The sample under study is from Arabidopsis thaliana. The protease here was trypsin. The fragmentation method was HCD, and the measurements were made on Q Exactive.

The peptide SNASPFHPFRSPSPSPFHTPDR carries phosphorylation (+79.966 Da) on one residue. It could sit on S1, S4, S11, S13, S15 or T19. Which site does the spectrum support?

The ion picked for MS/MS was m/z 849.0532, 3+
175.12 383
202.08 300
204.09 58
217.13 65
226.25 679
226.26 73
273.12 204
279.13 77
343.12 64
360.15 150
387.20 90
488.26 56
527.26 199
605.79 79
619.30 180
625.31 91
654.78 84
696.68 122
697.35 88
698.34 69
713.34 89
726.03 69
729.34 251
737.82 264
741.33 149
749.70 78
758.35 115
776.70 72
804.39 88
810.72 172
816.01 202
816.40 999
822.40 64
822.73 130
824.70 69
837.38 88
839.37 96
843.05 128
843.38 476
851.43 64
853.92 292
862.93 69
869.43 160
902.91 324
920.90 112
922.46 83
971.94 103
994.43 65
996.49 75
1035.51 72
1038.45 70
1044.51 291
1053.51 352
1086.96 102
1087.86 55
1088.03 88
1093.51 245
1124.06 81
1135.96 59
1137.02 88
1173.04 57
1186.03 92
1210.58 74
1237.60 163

A fit to y(11) 2+ at 619.30, b(11) 2+ at 654.78 and y(11) at 1237.60 is obtained with S11 and not with S13. The evidence from y(9) 2+ at 527.26, y(11) 2+ at 619.30 and y(9) at 1053.51 fits S11 and not S15. A modification at S11 accounts for b(4) at 360.15, y(15) 2+ at 902.91 and y(18) 2+ at 1093.51, whereas one at S4 does not. S11 carries the modification: SNASPFHPFRS(ph)PSPSPFHTPDR.

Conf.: confident, 98%
Fragment ions: 175.12 y(1) | 387.20 y(3) | 625.31 y(5) | 869.43 y(7) | 1053.51 y(9) | 527.26 y(9) 2+ | 1237.60 y(11) | 619.30 y(11) 2+ | 902.91 y(15) 2+ | 1093.51 y(18) 2+ | 1137.02 y(19) 2+ | 758.35 y(19) 3+ | 202.08 b(2) | 273.12 b(3) | 360.15 b(4) | 741.33 b(7) | 654.78 b(11) 2+ | 1186.03 b(21) 2+ | 1035.51 y(9)-H2O | 853.92 y(15)-H3PO4 2+ | 922.46 y(16)-H3PO4 2+ | 1044.51 y(18)-H3PO4 2+ | 1088.03 y(19)-H3PO4 2+ | 343.12 b(4)-NH3 | 1210.58 b(11)-H3PO4 | 605.79 b(11)-H3PO4 2+ | 737.82 b(13)-H2O 2+ | 713.34 a(7) | 816.40 prec-H3PO4 3+ | 843.05 prec-H2O 3+ | 843.38 prec-NH3 3+